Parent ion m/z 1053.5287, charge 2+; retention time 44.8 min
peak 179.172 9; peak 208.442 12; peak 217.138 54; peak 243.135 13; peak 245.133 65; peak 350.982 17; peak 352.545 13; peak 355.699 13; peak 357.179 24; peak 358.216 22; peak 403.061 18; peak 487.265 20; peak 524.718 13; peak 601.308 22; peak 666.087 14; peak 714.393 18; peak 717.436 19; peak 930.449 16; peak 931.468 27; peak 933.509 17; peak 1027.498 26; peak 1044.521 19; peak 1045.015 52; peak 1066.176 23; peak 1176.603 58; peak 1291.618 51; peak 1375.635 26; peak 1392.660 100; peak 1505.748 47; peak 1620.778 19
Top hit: MLLENLTDNESENTNLKK
Estimated confidence: almost certain, 99%
Modified residues: none
Elemental formula: C87H148N24O34S
Precursor error: +5.6 ppm
Matched intensity: 82%
Bonds covered: 10 of 17
Protein match: Protein BCAP (ODF2L, Q9ULJ1)
Location: 132-149
Taxon: Homo sapiens
Order not shown by the fragments: M1-L2, S11-E12, N13-K18
Peak identities:
217.138	a2
243.135	int(LE)
245.133	b2
357.179	int(LEN)
358.216	b3
487.265	b4
601.308	b5
714.393	b6
717.436	y6
930.449	b8
931.468	y16++
933.509	y8
1027.498	b9-NH3
1044.521	b9
1045.015	precursor-NH3++
1176.603	y10
1291.618	y11
1375.635	y12-NH3
1392.660	y12
1505.748	y13

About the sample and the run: Sample: Homo sapiens. Acquired with HCD fragmentation.